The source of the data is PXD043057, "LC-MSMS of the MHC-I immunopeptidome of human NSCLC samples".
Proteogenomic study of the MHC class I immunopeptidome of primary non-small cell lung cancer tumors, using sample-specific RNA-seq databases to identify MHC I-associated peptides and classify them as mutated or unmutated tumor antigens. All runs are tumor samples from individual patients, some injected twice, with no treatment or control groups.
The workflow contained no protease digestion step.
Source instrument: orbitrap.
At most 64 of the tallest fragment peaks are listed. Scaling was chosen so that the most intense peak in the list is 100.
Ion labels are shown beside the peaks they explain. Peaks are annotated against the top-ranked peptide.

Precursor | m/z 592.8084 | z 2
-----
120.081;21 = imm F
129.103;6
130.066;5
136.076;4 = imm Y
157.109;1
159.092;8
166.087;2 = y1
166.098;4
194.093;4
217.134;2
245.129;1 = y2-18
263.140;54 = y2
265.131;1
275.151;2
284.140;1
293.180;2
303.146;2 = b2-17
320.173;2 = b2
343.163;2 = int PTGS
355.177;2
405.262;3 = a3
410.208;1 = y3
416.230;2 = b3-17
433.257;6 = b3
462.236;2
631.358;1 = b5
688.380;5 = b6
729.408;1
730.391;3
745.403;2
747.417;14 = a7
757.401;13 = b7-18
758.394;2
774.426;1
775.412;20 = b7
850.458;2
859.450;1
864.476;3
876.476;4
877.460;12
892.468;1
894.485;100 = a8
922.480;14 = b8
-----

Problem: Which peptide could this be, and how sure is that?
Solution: RYLPTGSFPF, high, 99%